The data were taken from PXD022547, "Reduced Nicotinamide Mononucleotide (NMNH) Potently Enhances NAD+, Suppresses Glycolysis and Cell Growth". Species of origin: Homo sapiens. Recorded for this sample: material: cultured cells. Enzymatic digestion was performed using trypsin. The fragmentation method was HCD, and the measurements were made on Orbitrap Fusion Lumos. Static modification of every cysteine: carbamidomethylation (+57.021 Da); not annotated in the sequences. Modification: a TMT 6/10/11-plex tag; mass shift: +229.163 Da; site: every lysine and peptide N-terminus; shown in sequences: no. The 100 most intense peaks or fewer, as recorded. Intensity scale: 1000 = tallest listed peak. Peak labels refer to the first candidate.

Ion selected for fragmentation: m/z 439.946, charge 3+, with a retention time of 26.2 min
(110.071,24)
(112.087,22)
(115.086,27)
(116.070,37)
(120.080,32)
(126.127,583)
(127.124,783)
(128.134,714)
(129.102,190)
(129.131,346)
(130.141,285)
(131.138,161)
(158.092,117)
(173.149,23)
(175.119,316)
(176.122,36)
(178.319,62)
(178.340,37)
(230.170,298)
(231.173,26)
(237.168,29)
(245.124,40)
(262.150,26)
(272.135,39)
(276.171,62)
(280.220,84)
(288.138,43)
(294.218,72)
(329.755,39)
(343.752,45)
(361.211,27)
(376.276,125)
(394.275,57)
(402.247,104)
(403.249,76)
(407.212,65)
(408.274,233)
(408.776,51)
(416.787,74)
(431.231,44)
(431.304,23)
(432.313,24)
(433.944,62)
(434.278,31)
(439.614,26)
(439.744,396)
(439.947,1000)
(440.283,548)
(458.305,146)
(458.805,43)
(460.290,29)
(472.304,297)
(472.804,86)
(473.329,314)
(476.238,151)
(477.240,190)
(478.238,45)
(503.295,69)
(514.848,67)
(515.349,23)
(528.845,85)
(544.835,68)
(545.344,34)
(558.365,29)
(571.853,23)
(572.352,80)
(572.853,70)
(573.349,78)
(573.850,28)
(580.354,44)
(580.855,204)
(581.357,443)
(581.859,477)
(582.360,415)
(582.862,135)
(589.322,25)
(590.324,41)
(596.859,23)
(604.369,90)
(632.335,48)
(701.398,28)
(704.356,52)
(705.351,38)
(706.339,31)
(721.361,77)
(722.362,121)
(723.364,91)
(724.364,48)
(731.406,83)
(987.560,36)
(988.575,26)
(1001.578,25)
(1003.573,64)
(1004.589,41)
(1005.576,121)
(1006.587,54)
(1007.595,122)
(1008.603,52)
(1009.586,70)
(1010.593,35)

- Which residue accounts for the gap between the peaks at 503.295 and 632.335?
  Delta = 129.040; match: glutamate (E) (residue mass 129.043).

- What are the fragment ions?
  prec+++ (439.95), reporter ion (127.12), reporter ion (128.13), reporter ion (126.13), prec+++ 13C (440.28), reporter ion (129.13), y1 (175.12), cleaved tag (230.17), b4++ (472.30), reporter ion (130.14), b3++ (408.27), reporter ion (131.14), y1-NH3 (158.09), b4++ 13C (472.80), b5++ (528.85), y6 (731.41), b1++ (294.22), y4 (503.30), prec-H2O+++ (433.94), b3++ 13C (408.78), y5 (632.34), b2++ (343.75), y2-NH3 (245.12), y1 13C (176.12), prec-H2O+++ 13C (434.28), cleaved tag 13C (231.17), y2 (262.15), R-NH3 immonium (112.09)

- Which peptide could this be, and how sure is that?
  KVEQLSR
Probability correct: 0.99

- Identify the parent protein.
  CCAAT/enhancer-binding protein beta (CEBPB, P17676), residues 316 to 322.

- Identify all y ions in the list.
  y1, y2, y4, y5 and y6.